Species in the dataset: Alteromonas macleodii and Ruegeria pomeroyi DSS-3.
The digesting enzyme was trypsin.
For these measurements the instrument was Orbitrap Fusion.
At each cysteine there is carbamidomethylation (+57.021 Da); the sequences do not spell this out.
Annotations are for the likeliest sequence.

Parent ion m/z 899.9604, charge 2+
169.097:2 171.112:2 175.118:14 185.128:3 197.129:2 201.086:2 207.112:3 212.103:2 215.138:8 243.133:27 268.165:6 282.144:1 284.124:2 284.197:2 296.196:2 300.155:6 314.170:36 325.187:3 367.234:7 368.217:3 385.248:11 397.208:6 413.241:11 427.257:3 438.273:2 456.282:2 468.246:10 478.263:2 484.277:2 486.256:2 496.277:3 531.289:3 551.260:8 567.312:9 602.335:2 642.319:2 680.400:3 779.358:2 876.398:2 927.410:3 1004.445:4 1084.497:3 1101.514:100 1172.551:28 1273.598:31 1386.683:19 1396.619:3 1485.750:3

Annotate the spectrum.
175.12 [y1], 531.29 [y4], 876.40 [y7], 1101.51 [y10], 551.26 [y10++], 1172.55 [y11], 1273.60 [y12], 1386.68 [y13], 1485.75 [y14], 243.13 [b2], 314.17 [b3], 413.24 [b4], 642.32 [y5-H2O], 1084.50 [y10-NH3], 680.40 [b7-H2O], 215.14 [a2], 169.10 [internal AP], 171.11 [internal AV], 201.09 [internal EA], 282.14 [internal EAV-H2O], 284.20 [internal AVL], 300.16 [internal EAV]

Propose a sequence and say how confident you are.
- LEAVLTAPGASEELQDR, 99%

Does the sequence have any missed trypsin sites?
Zero.